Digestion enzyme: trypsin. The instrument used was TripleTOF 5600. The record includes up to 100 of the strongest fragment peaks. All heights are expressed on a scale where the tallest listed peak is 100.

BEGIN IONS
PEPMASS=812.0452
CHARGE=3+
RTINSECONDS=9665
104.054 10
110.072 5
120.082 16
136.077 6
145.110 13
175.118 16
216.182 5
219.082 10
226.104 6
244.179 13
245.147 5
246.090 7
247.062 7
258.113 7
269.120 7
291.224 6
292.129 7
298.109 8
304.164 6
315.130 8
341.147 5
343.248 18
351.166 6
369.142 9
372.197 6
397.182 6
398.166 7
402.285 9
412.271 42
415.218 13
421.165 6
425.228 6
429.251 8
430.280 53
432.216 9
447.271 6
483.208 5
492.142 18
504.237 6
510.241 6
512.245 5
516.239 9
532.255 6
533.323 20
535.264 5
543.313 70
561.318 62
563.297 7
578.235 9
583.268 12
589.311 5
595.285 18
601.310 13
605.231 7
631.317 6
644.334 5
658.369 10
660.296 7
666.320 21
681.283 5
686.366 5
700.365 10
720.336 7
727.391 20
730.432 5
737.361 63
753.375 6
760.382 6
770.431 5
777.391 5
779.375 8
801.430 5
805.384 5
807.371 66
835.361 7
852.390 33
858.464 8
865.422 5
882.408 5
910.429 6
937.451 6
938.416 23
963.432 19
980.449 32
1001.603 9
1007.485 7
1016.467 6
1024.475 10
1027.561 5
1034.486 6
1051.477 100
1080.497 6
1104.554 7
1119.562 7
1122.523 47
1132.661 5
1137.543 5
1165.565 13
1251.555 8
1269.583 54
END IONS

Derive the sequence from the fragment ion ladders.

The precursor ion at m/z 812.0452 carries charge 3+, so its neutral mass is 2433.114 Da.

Series: y; read from: C-terminus; start: water plus a proton (19.018):
y1 175.118: +156.100 = R
y2 304.164: +129.046 = E
y3 432.216: +128.052 = Q
y4 595.285: +163.069 = Y
y5 666.320: +71.035 = A
y6 737.361: +71.041 = A
y7 852.390: +115.029 = D
y8 980.449: +128.059 = Q
y9 1051.477: +71.028 = A
y10 1122.523: +71.046 = A
y11 1269.583: +147.060 = F
Interval from the last y ion to the full peptide (MH+): 1164.54 = a gap, left open

b ladder, read from the N-terminal end, beginning with a proton (1.007):
b1 244.179: +243.172 = V with the terminal +144.10
b2 343.248: +99.069 = V
b3 430.280: +87.032 = S
b4 561.318: +131.038 = M
b5 658.369: +97.051 = P
b6 807.371: +149.002 = C(+45.99)
b7 938.416: +131.045 = M

Between the cleavages of b 938.416 and y 1269.583, by the precursor mass: 227.13 = a mass that would fit A + R, or L/I + N, or Q + V

So far the sequence reads [+144.1021]-VVSMPC[+45.9877]M[227.13]FAAQDAAYQER, with masses in place of the unread parts.

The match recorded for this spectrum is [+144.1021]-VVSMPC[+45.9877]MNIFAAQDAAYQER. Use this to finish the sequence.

The gap of 227.13 is NI, calculated 227.127.
Calculated mass 2433.107 Da; observed 2433.114 Da.

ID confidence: near certain
Fragment assignments: [(175.12, "y(1)"), (304.16, "y(2)"), (432.22, "y(3)"), (595.29, "y(4)"), (666.32, "y(5)"), (737.36, "y(6)"), (852.39, "y(7)"), (980.45, "y(8)"), (1051.48, "y(9)"), (1122.52, "y(10)"), (1269.58, "y(11)"), (244.18, "b(1)"), (343.25, "b(2)"), (430.28, "b(3)"), (561.32, "b(4)"), (658.37, "b(5)"), (807.37, "b(6)"), (938.42, "b(7)"), (720.34, "y(6)-17"), (835.36, "y(7)-17"), (963.43, "y(8)-17"), (1251.56, "y(11)-18"), (805.38, "y(14)-18(2+)"), (412.27, "b(3)-18"), (543.31, "b(4)-18"), (216.18, "a(1)"), (402.29, "a(3)"), (533.32, "a(4)"), (779.38, "a(6)"), (219.08, "SM internal"), (246.09, "MN internal"), (292.13, "YQ internal"), (315.13, "AQD internal"), (492.14, "PC[+45.9877]MN internal"), (605.23, "PC[+45.9877]MNI internal"), (104.05, "imm(M)"), (120.08, "imm(F)"), (136.08, "imm(Y)"), (145.11, "tag ion")]